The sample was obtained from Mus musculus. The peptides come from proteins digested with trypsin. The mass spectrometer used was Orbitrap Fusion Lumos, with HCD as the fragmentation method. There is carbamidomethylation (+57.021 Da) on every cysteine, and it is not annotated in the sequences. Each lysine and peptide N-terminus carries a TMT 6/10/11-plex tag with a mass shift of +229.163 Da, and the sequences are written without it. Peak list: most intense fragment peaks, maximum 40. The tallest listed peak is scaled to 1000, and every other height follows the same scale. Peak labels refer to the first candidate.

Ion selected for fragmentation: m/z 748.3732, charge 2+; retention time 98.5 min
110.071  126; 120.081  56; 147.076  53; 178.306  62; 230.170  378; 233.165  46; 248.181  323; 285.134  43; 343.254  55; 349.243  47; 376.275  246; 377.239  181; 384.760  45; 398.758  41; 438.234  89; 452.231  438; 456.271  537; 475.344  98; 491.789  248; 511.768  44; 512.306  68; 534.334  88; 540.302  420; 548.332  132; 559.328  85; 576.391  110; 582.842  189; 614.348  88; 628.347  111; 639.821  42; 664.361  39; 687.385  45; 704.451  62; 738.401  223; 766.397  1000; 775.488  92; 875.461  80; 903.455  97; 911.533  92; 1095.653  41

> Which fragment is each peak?
imm. H 110.07 | imm. F 120.08 | y1 147.08 | cleaved tag 230.17 | internal HF 285.13 | a1 349.24 | b1 377.24 | b5^2+ 452.23 | a2 512.31 | b2 540.30 | b8^2+ 639.82 | a4 738.40 | b4 766.40 | a5 875.46 | b5 903.46

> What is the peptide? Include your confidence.
1. FYPEHFLDAQ: 98%

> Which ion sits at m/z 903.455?
Ion b5 is the peak at m/z 903.455: the first 5 residues (FYPEH), charge 1+.

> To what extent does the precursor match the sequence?
Theory gives m/z 748.3746; the error is then -1.9 ppm.

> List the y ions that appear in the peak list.
y1.

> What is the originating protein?
Cytochrome P450 2D26 (Cyp2d26, Q8CIM7), residues 418 to 427 (other genes whose proteins hold it: 2).